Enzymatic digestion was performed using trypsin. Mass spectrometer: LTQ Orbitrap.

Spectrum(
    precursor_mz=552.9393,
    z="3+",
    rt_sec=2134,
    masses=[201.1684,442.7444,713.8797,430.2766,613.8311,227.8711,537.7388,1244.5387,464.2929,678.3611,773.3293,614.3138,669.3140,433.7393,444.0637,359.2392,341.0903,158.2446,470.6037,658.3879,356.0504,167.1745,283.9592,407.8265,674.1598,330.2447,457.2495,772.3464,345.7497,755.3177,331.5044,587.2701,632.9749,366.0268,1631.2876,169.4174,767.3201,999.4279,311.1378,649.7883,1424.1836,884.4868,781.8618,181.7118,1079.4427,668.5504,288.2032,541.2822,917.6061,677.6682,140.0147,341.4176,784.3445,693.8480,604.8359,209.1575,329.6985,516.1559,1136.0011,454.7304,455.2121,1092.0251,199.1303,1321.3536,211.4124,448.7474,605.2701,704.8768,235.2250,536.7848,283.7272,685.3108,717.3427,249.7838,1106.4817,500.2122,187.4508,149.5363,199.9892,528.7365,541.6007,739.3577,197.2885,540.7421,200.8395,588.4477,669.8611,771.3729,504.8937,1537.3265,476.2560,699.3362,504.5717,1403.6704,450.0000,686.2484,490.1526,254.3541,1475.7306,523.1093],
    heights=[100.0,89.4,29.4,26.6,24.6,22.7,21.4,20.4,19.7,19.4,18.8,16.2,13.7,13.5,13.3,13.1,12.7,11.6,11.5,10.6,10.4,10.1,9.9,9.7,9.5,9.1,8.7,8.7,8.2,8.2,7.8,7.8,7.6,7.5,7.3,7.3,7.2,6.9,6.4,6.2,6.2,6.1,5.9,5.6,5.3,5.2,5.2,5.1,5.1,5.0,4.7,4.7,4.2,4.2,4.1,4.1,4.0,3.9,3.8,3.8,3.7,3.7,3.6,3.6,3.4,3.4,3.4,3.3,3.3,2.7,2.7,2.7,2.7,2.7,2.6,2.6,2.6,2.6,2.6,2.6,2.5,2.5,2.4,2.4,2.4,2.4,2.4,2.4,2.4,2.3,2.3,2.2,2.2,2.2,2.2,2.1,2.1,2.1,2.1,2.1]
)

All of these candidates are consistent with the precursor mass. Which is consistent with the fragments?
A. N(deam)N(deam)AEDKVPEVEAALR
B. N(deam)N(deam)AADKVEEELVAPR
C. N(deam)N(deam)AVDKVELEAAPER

Answer: A

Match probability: 99%
Assigned peaks: y2 (288.2032) | y6 2+ (329.6985) | y3 (359.2392) | y4 (430.2766) | y8-H2O 2+ (433.7393) | y8 2+ (442.7444) | PEVE internal (455.2121) | y13 3+ (476.2560) | b9 2+ (500.2122) | b10-H2O 2+ (540.7421) | y11-H2O 2+ (604.8359) | b11-H2O 2+ (605.2701) | b12 2+ (649.7883) | y6 (658.3879) | y12 2+ (678.3611) | b13 2+ (685.3108) | y13-H2O 2+ (704.8768) | y13 2+ (713.8797) | b7-H2O (755.3177) | b7 (773.3293) | y8 (884.4868) | b9 (999.4279)